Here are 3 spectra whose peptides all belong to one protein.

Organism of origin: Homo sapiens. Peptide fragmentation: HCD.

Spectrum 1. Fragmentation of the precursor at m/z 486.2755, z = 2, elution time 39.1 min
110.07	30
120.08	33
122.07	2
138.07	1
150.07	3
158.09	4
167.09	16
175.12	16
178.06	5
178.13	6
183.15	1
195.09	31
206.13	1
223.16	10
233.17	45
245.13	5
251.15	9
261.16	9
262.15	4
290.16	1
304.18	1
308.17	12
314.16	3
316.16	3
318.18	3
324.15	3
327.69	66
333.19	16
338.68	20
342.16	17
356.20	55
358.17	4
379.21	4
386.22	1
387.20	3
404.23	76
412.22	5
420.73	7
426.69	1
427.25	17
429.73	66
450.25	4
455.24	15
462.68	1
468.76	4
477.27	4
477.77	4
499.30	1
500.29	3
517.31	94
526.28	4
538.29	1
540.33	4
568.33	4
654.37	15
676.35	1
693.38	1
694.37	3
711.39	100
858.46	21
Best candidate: IFGHLAASR
Conf.: confident
Could also be: -
Peak annotations: 175.12: y1, 262.15: y2, 333.19: y3, 404.23: y4, 517.31: y5, 654.37: y6, 327.69: y6(2+), 711.39: y7, 356.20: y7(2+), 858.46: y8, 429.73: y8(2+), 261.16: b2, 318.18: b3, 455.24: b4, 568.33: b5, 158.09: y1-NH3, 245.13: y2-NH3, 316.16: y3-NH3, 386.22: y4-H2O, 387.20: y4-NH3, 499.30: y5-H2O, 500.29: y5-NH3, 693.38: y7-H2O, 694.37: y7-NH3, 420.73: y8-H2O(2+), 233.17: a2, 427.25: a4, 540.33: a5, 477.27: parent-H2O(2+), 167.09: int. GH-CO, 195.09: int. GH, 223.16: int. HL-CO, 251.15: int. HL, 308.17: int. GHL, 342.16: int. FGH, 379.21: int. GHLA, 110.07: immonium H, 120.08: immonium F, 477.77: parent-H2O(2+) isotope

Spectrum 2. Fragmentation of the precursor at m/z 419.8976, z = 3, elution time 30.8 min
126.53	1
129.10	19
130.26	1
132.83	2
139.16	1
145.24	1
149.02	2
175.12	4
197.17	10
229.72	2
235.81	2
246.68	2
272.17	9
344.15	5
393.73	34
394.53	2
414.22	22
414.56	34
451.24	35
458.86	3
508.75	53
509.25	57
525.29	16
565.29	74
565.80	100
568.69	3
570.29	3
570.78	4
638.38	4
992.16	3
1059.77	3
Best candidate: KLDDMINRPR
Conf.: confident
Could also be: -
Peak annotations: 175.12: y1, 272.17: y2, 393.73: y6(2+), 451.24: y7(2+), 508.75: y8(2+), 565.29: y9(2+), 525.29: y4-NH3, 638.38: y5-NH3, 414.22: parent-NH3(3+), 344.15: int. LDD, 414.56: parent-NH3(3+) isotope, 509.25: y8(2+) isotope, 565.80: y9(2+) isotope

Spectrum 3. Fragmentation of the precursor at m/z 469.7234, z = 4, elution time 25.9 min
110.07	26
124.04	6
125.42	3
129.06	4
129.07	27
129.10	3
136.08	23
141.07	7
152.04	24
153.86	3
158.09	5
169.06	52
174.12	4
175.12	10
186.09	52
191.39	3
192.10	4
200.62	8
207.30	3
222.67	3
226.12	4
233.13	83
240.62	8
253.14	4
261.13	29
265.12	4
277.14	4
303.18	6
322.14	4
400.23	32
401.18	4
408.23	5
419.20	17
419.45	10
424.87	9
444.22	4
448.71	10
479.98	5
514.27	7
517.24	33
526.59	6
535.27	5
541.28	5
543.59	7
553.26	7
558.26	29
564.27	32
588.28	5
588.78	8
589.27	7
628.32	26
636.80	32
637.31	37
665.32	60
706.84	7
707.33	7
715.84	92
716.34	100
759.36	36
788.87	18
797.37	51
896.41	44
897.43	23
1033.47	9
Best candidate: GQPYTGPAAHHMNNPQR
Conf.: confident
Could also be: -
Peak annotations: 175.12: y1, 303.18: y2, 400.23: y3, 200.62: y3(2+), 514.27: y4, 628.32: y5, 759.36: y6, 896.41: y7, 448.71: y7(2+), 1033.47: y8, 517.24: y8(2+), 588.28: y10(2+), 636.80: y11(2+), 424.87: y11(3+), 665.32: y12(2+), 715.84: y13(2+), 797.37: y14(2+), 564.27: y15(3+), 186.09: b2, 192.10: y3-NH3(2+), 706.84: y13-H2O(2+), 707.33: y13-NH3(2+), 788.87: y14-NH3(2+), 169.06: b2-NH3, 158.09: a2, 226.12: int. QP, 233.13: int. PY-CO, 261.13: int. PY, 265.12: int. YT, 322.14: int. YTG, 419.20: int. PYTG, 110.07: immonium H, 136.08: immonium Y, 716.34: y13(2+) isotope

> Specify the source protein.
Ubiquitin carboxyl-terminal hydrolase 9X (USP9X, Q93008).